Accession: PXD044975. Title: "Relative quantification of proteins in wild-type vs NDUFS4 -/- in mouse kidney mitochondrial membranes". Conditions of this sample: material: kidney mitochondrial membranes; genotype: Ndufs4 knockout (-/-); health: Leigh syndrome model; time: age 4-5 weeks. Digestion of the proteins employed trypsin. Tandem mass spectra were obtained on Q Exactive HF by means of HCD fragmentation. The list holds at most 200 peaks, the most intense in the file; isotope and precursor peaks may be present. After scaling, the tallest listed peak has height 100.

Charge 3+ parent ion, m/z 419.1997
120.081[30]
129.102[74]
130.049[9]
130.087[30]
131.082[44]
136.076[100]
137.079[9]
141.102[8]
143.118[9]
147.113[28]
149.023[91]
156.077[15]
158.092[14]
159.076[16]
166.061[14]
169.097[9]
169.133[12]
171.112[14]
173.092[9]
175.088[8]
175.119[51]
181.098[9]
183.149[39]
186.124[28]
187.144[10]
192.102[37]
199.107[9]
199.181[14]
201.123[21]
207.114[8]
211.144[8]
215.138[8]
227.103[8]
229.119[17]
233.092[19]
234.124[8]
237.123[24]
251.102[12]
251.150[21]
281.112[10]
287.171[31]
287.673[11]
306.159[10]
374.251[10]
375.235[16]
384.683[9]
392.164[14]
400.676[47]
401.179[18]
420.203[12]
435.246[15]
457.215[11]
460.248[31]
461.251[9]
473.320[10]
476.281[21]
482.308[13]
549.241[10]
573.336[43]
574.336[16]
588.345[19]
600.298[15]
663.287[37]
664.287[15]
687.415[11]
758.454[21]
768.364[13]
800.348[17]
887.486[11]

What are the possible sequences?
NDIIHNENMR (prob. 0.99)

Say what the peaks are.
| m/z | ion |
|---|---|
| 158.092 | y1-NH3+ |
| 175.119 | y1+ |
| 306.159 | y2+ |
| 392.164 | y6-NH3++ |
| 400.676 | y6++ |
| 401.179 | y6++ iso1 |
| 457.215 | y7++ |
| 549.241 | y4+ |
| 663.287 | y5+ |
| 664.287 | y5+ iso1 |
| 800.348 | y6+ |

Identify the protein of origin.
Ezrin (Ezr, P26040), residues 550 to 559.

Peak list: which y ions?
y1, y2, y4, y5, y6 and y7.

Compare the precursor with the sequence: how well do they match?
Calculation gives m/z 419.1998, hence an error of -0.2 ppm.

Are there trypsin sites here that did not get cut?
No.